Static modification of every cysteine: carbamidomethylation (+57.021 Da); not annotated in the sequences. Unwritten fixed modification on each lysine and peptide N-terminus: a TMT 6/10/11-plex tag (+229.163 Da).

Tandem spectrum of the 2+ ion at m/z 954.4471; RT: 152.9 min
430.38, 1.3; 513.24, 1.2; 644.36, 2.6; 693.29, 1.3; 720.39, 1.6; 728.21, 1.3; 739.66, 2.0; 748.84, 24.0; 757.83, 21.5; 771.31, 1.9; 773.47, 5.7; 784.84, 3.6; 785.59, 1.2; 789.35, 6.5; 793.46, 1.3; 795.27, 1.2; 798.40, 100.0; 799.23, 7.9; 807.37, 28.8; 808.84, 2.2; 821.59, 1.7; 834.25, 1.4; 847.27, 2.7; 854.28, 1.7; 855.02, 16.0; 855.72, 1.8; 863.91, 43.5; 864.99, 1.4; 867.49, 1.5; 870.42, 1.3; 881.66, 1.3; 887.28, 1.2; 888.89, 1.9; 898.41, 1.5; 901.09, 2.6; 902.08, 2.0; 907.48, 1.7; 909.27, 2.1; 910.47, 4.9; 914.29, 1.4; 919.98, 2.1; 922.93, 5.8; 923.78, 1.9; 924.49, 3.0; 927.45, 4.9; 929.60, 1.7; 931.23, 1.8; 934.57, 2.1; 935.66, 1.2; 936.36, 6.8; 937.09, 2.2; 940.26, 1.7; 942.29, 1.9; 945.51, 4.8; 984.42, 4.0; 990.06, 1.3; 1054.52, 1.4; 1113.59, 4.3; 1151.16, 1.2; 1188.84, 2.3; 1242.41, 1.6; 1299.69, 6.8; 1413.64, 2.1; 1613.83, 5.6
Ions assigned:
924.49,y8
984.42,b7
1113.59,b8
1299.69,b10
1413.64,b11
1613.83,b13
945.51,p-H2O(2+)
Ranking:
1. ATASCTYEGENTVLY, probability 90%
Formula: C79[13C]4H127N18[15N]O30S
Theoretical neutral mass: 1906.8821 Da
Precursor mass error: -1.3 ppm
Share of listed intensity explained: 8%
Bond coverage: 5 of 14
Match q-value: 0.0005
Source protein: Peroxisomal acyl-coenzyme A oxidase 2 (Acox2, P97562)
Residues: 430-444
Species: Rattus norvegicus
Residues the ladder does not order: A1-Y7, G9-E10, T12-V13, L14-Y15

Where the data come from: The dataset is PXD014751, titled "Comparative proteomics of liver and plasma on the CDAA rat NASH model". The sample is from Rattus norvegicus. For digestion, trypsin was used. Instrument: Orbitrap Fusion Lumos, CID. Fragments were measured at unit resolution, so match them within 0.5 m/z.